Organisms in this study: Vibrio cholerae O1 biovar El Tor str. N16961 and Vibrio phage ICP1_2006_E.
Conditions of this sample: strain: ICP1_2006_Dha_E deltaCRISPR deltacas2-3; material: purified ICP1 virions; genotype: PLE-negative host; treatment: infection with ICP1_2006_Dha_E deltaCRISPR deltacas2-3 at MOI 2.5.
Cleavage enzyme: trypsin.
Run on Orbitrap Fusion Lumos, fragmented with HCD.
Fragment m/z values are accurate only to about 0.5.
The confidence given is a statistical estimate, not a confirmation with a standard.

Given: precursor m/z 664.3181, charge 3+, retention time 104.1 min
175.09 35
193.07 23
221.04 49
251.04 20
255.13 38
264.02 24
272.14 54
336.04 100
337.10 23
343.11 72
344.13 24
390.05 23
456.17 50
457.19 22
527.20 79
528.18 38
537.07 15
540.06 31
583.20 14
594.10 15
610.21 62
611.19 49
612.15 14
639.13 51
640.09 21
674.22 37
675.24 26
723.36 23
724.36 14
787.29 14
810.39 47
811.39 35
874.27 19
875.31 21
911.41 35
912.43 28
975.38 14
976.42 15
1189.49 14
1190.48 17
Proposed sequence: M(+31.99)GDFGVVDYTSLM(+15.99)ALAPR
Certainty: 0.85
Calculated monoisotopic mass: 1989.9176 Da | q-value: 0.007 | Order taken from the database: M1-G2, F4-G5, V7-Y9
Ion assignments:
175.09 → y1
221.04 → b2
264.02 → y5^2
272.14 → y2
336.04 → b3
343.11 → y3
456.17 → y4
527.20 → y5
528.18 → y5 isotope
540.06 → b5
594.10 → b11-H2O^2 or b11-NH3^2
639.13 → b6
640.09 → b6 isotope
674.22 → y6
787.29 → y7
874.27 → y8
975.38 → y9